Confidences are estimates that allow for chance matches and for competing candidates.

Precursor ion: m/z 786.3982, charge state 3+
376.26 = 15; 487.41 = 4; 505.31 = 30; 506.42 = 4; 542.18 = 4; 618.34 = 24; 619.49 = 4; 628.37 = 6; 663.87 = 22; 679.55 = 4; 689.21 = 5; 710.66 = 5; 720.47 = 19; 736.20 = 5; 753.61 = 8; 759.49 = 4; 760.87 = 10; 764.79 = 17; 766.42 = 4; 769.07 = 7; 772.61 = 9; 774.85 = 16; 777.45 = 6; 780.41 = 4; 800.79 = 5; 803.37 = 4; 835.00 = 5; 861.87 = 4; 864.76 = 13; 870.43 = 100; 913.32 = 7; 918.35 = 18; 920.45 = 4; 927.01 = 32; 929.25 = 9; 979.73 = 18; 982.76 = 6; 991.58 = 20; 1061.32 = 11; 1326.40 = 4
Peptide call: (+229.16)-WFQDNYGDAIDNALEK(+229.16), probability 99%
Calculated mass: 2356.1741 Da | Source protein: Serine/threonine-protein kinase SMG1 (Smg1, Q8BKX6) | Position in protein: 2037-2052 | Species: Mus musculus | Observed mass: 2356.173 Da | Residues the ladder does not order: W1-N5, Y6-D8
Annotated peaks: y1 (376.26), y2 (505.31), y3 (618.34), y4 (689.21), y5 (803.37), y6 (918.35), b5 (920.45), b8 2+ (628.37), b9 (1326.40), b9 2+ (663.87), b10 2+ (720.47), b12 2+ (835.00), b13 2+ (870.43), b14 2+ (927.01), b15 2+ (991.58), y2-H2O (487.41), b11-H2O 2+ (769.07), precursor-H2O 3+ (780.41), y2 isotope (506.42), y3 isotope (619.49)

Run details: The sample was obtained from Mus musculus. Digested with trypsin. Fragmented by CID. Fragment masses are of low resolution, good to about 0.5 m/z.